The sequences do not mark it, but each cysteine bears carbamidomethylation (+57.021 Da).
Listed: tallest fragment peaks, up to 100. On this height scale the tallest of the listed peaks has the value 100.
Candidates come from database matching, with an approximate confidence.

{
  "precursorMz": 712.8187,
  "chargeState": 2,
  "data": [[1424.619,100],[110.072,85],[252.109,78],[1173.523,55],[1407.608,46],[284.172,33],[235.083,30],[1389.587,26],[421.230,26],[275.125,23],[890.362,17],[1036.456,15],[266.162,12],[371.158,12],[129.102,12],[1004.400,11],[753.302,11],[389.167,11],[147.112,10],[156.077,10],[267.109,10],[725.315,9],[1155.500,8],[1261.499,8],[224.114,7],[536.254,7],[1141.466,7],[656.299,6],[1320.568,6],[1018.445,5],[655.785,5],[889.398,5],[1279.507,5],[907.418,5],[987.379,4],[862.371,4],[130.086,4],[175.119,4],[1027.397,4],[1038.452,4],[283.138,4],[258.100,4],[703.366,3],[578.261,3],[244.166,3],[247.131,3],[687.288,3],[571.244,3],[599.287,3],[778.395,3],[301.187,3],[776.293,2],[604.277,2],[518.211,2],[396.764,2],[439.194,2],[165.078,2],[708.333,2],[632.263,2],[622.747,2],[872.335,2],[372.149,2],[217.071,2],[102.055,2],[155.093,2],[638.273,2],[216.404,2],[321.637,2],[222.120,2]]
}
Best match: NHHEEEIDHHK
Match probability: 99%
Modifications: none | Elemental formula: C59H85N21O21 | Theoretical neutral mass: 1423.6229 Da | Intensity explained: 74% | Protein: ATPase inhibitor A, mitochondrial (atp5if1a, A3KNL5) | Residues: 71-81 | Organism: Danio rerio
Assignments: 102.06 -> immonium E; 110.07 -> immonium H; 129.10 -> y1-H2O; 130.09 -> y1-NH3; 147.11 -> y1; 224.11 -> a2; 235.08 -> b2-NH3; 247.13 -> int HH-CO; 252.11 -> b2; 266.16 -> y2-H2O; 267.11 -> int HE; 275.13 -> int HH; 284.17 -> y2; 371.16 -> b3-H2O; 389.17 -> b3; 421.23 -> y3; 518.21 -> b4; 536.25 -> y4; 571.24 -> b9(2+); 578.26 -> y9-H2O(2+); 655.79 -> y10(2+); 776.29 -> b6; 778.40 -> y6; 907.42 -> y7; 987.38 -> b8-NH3; 1004.40 -> b8; 1018.45 -> y8-H2O; 1036.46 -> y8; 1141.47 -> b9; 1155.50 -> y9-H2O; 1173.52 -> y9; 1261.50 -> b10-NH3; 1424.62 -> p

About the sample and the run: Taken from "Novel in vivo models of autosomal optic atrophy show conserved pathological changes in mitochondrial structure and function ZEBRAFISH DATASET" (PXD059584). The sample is from Danio rerio. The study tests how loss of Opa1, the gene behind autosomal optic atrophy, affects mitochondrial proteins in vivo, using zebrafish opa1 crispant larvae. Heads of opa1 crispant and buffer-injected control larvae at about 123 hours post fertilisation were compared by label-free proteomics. Conditions of this sample: material: larval heads. Digestion of the proteins employed trypsin. The data come from Q Exactive. These are deconvoluted peaks, so an ion of higher charge, the precursor included, can appear at its 1+ m/z.